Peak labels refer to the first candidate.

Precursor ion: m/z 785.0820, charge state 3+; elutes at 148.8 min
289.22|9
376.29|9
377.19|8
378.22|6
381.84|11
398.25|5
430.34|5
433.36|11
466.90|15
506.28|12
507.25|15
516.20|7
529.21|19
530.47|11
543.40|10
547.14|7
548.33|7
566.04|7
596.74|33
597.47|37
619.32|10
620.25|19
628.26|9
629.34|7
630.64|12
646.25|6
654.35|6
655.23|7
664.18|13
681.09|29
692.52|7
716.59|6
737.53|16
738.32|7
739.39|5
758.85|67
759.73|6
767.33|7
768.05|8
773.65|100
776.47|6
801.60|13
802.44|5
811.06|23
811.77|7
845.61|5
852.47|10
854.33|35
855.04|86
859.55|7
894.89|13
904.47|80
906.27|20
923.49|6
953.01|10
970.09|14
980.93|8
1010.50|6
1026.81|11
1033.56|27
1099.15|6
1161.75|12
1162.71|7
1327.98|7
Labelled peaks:
376.29	y1 +K(+229.16)
381.84	y4++ +RDD
466.90	y6++ +GI
566.04	y8++ +VV
630.64	y9++ +E
681.09	y10++ +T
737.53	y11++ +L
811.06	y12++ +F
854.33	y13++ +S
904.47	y14++ +V
1026.81	y16++ +NM
547.14	b5
646.25	b6 +V
845.61	y13-H2O++
398.25	b4-H2O
529.21	b5-H2O
628.26	b6-H2O
852.47	a8
980.93	b18-NH3++ or b18-H2O++
Ranking:
1. ETANMVSFLTEVVGIRDDK(+229.16), probability 0.99
Chemical formula: C99[13C]4H170N25[15N]O34S | Calculated mass: 2352.2198 Da | Error: +1.9 ppm | Bonds covered: 11 of 18 | Protein match: ornithine carbamoyltransferase (PAPYR_676, M4QW99) | Precursor neutral mass: 2352.224 Da

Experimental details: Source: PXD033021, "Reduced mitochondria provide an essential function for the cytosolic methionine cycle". The sample analysed here came from Paratrimastix pyriformis. The sample: material: cells; tmt channels: differential centrifugation subcellular fractions (LOPIT). Peptides were generated by digestion with trypsin. MS/MS on Orbitrap Fusion, fragmentation by CID. Fragment m/z values are accurate only to about 0.5.